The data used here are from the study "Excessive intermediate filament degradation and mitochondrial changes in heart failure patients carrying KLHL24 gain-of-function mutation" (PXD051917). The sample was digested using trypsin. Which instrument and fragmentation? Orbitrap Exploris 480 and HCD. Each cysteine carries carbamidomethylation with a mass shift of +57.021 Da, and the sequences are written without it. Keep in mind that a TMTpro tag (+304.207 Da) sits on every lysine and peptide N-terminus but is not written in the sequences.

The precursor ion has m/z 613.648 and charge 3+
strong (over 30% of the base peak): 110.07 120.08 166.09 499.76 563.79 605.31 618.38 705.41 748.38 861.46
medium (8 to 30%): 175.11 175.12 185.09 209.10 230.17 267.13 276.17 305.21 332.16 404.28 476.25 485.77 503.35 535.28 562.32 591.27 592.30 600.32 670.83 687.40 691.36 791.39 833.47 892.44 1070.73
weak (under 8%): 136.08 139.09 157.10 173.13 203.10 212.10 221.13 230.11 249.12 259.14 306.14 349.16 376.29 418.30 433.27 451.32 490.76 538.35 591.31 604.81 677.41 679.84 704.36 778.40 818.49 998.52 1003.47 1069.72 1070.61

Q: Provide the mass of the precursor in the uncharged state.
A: Neutral mass = 3 × (m/z − 1.00728) = 1837.922 Da.

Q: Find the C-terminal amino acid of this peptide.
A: F, that is, phenylalanine.

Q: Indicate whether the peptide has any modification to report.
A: Modifications to report: none.

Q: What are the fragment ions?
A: 166.09 is y(1) +F | 267.13 is y(2) +T | 433.27 is b(1) +Q | 562.32 is b(2) +E | 691.36 is b(3) +E | 748.38 is b(4) +G | 861.46 is b(5) +L | 998.52 is b(6) +H | 499.76 is b(6)++ | 535.28 is b(7)++ +A | 563.79 is b(8)++ +G | 679.84 is b(10)++ +TM | 249.12 is y(2)-H2O | 490.76 is b(6)-H2O++ | 605.31 is b(9)-H2O++ | 670.83 is b(10)-H2O++ | 778.40 is b(12)-NH3++ | 833.47 is a(5) | 175.11 is internal TT-CO | 185.09 is internal TT-H2O | 203.10 is internal TT | 209.10 is internal HA | 212.10 is internal AGT-H2O | 230.11 is internal AGT | 110.07 is immonium H | 120.08 is immonium F | 305.21 is cleaved tag

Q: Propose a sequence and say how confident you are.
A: QEEGLHAGTMLTTF
Certainty: confident, 99%
Alternative assignments: none in contention

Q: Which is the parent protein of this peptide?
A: Cadherin-2 (CDH2, P19022), residues 506 to 519.

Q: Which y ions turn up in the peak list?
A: y1 and y2.

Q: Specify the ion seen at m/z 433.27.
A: What appears at m/z 433.27 is b(1), namely the first residue (Q), charge 1+.

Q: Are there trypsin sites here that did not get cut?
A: No site was missed.